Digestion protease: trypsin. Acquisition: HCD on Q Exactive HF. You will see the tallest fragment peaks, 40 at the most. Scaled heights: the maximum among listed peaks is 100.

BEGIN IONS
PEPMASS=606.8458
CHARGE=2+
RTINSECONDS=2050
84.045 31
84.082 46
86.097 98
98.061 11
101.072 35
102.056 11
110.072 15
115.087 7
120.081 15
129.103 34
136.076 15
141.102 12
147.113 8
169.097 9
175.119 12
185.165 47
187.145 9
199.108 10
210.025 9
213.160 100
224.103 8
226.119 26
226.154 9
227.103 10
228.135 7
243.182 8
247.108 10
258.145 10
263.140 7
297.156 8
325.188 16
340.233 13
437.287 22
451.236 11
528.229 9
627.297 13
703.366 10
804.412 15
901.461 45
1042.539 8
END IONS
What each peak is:
y1 147.113
y6 703.366
y7 804.412
y8 901.461
y8++ 451.236
b2 213.160
y1-H2O 129.103
y2-H2O 258.145
a2 185.165
int(PT) 199.108
immonium E-H2O 84.045
immonium K-NH3 84.082
immonium L/I 86.097
immonium Q 101.072
immonium E 102.056
Leading candidate: VLVPTQEAVQ[+0.9840]K [tentative, 55%]; or VLVPTQ[+0.9840]EAVQK [tentative, 40%]
Neutral mass: 1211.677 Da